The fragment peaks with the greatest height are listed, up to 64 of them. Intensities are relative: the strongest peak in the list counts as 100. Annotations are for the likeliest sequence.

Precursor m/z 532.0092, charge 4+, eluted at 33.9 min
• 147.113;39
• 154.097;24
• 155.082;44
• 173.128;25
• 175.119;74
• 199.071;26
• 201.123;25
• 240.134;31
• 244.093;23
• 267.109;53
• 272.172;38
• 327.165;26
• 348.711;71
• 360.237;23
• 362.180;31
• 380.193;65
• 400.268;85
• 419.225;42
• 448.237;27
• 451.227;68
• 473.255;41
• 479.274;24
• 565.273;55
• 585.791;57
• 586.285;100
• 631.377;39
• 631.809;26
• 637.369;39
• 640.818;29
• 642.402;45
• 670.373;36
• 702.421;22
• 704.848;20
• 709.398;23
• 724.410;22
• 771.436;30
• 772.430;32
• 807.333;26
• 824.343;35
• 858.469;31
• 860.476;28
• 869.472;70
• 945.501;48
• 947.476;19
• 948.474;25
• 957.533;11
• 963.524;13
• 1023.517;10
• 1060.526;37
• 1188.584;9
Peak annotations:
147.11	y1
244.09	int(QD)
267.11	b2
362.18	b3-H2O
380.19	b3
400.27	y3
451.23	b4
473.26	y8++
565.27	b5
585.79	y10-H2O++
586.29	y10-NH3++
771.44	y6
807.33	b8-NH3
858.47	y7
945.50	y8
1060.53	y9
1188.58	y10
Peptide: HEIANSDGLQDSSEELPRK
Confidence: 99%
Modifications: none
Molecular formula: C87H141N27O35
Matched intensity: 43%
Cleavages seen: 11 of 18
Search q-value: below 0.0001
Protein match: Nibrin (Nbn, Q9R207)
Residues: 633-651
Taxon: Mus musculus
Observed mass: 2124.008 Da

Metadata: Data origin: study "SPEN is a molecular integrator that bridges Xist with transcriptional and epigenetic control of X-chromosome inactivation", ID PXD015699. This sample is of Mus musculus origin. Proteins were cut into peptides with trypsin. Which instrument and fragmentation? Q Exactive HF-X and HCD.